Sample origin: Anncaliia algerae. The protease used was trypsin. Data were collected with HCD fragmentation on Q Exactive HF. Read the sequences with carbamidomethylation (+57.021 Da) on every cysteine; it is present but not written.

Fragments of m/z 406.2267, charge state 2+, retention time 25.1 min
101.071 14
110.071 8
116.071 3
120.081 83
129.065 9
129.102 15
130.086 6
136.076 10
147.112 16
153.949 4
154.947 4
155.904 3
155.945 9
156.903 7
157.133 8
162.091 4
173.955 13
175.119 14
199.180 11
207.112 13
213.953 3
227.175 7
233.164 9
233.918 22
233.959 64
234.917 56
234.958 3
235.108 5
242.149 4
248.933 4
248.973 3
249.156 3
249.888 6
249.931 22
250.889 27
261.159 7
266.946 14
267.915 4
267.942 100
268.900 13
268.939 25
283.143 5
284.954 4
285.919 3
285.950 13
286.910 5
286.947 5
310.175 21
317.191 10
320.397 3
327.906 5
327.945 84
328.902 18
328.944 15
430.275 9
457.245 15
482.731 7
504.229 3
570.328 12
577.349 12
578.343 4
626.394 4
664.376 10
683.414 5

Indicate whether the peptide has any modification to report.
No.

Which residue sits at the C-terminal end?
Arginine (R)

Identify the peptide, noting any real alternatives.
FSFIAAR, 95%

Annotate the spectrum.
* 175.119 = y1
* 317.191 = y3
* 430.275 = y4
* 577.349 = y5
* 664.376 = y6
* 235.108 = b2
* 207.112 = a2
* 120.081 = imm F

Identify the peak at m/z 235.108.
The peak at m/z 235.108 is assigned to b2, which represents the first 2 residues (FS), charge 1+.

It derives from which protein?
Piwi domain-containing protein (H312_02661, A0A059EY11), residues 324 to 330 (shared; other genes: 1).